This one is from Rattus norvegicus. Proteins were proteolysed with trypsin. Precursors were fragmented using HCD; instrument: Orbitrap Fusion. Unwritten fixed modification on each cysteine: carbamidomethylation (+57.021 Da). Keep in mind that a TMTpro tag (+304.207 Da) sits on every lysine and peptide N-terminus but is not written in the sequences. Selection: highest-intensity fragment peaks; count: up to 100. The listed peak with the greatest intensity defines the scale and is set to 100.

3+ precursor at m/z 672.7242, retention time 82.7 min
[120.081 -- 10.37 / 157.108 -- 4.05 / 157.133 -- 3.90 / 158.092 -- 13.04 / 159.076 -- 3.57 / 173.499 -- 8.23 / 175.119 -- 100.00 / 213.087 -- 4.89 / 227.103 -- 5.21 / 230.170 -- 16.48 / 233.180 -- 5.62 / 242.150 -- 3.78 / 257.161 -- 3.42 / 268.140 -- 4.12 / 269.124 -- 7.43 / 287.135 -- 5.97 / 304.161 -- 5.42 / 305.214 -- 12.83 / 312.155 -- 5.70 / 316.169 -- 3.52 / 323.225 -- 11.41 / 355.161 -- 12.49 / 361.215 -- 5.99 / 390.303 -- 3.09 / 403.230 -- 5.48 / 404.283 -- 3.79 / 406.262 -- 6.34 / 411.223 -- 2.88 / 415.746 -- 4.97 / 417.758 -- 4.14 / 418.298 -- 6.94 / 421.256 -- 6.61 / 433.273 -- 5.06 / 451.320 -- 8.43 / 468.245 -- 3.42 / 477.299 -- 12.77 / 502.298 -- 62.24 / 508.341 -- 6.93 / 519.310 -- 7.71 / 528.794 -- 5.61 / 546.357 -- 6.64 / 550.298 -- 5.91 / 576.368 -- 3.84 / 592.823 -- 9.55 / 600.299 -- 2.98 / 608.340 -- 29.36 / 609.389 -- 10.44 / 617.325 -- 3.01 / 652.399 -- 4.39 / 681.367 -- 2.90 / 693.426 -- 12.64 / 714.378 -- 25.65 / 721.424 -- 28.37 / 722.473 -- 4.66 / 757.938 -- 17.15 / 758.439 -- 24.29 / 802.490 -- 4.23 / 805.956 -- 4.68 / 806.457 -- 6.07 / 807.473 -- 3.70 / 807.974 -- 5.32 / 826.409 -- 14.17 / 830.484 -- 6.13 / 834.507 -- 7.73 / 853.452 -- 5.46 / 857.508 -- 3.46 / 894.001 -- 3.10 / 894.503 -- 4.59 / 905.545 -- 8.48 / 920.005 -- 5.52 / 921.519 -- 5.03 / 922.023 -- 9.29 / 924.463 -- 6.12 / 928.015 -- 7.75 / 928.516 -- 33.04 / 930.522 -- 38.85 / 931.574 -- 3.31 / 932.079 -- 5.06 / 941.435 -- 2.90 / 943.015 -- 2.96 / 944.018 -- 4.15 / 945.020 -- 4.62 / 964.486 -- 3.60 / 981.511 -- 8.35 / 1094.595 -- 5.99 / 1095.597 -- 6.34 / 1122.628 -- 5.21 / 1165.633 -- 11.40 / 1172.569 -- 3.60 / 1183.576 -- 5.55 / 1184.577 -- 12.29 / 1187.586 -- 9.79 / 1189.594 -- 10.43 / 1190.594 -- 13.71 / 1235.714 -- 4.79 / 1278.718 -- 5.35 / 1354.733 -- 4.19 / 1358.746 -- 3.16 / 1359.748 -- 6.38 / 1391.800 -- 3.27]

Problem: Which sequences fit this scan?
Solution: TAMLLALQRPDVVER (0.99)

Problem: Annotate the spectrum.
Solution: y1 at 175.119 | y4 at 502.298 | b3 at 608.340 | b4 at 721.424 | y6 at 714.378 | b11^2+i at 758.439 | b11^2 at 757.938 | y1-17 at 158.092 | whole tag at 305.214 | b2 at 477.299 | a4 at 693.426 | y10-17 at 1165.633 | b14^2+i at 922.023 | b6 at 905.545 | y8-17 at 981.511 | b5 at 834.507 | y9-17+i at 1095.597 | b1 at 406.262 | y14^2+i at 806.457 | y9-17 at 1094.595 | y2-17 at 287.135 | internal PDV at 312.155 | y3 at 403.230 | y7-17 at 853.452 | y2 at 304.161 | y11-17 at 1278.718 | b12^2+i at 807.974 | b14^2 at 921.519 | internal PD at 213.087 | y14^2 at 805.956 | y1-18 at 157.108 | internal LQ at 242.150 | b12^2 at 807.473 | internal AML at 316.169 | y12-17 at 1391.800 | y5 at 617.325 | y5-17 at 600.299 | internal PDVV at 411.223